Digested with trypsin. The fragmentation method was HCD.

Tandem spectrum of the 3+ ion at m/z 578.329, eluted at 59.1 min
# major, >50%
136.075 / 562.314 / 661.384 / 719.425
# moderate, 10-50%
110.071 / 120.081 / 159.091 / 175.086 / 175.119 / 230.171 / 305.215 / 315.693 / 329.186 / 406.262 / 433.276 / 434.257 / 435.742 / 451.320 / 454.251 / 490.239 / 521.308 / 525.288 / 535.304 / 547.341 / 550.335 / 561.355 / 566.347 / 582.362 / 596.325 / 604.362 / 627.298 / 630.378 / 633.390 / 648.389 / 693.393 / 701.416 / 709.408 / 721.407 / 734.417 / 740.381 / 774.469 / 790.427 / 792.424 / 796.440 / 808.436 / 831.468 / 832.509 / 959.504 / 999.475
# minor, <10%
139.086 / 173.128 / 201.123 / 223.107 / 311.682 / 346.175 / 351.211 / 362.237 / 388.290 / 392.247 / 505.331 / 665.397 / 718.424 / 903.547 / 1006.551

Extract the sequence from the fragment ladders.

The neutral mass is 1731.965 Da for the 3+ precursor at m/z 578.329.

y ladder, read from the C-terminal end, beginning with water plus a proton (19.018):
y1 175.119: +156.101 = R
y 454.251: +279.132 = an unresolved gap
y 525.288: +71.037 = A
y 596.325: +71.037 = A
y 709.408: +113.083 = L/I
y 796.440: +87.032 = S
y 959.504: +163.064 = Y
From the last y ion to the whole peptide (MH+): 773.47 = an unresolved gap

b-ion series, N-terminus onward, starting at 1.007 (a proton):
b1 362.237: +361.230 = G with the terminal +304.21
b2 433.276: +71.039 = A
b3 562.314: +129.038 = E
b4 661.384: +99.070 = V
b5 774.469: +113.085 = L/I

The steps fix [+304.2071]-GAEVLYSLAA[gap 279.132]R, where a mass stands for residues that they leave open. Mass does not tell L from I, so L stands for either.

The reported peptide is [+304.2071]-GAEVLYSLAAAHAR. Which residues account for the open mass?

AHA accounts for the 279.132 gap (calc. 279.133).
Peptide mass: 1731.959 Da (calculated).

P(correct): 99%
Peak identities: {"136.075": "Y immonium", "661.384": "b4", "562.314": "b3", "774.469": "b5", "596.325": "y6", "110.071": "H immonium", "796.440": "y8", "175.119": "y1", "525.288": "y5", "959.504": "y9", "709.408": "y7", "305.215": "tag ion", "454.251": "y4", "433.276": "b2", "633.390": "a4", "362.237": "b1", "173.128": "int SL-CO", "1006.551": "b7-H2O", "201.123": "int SL"}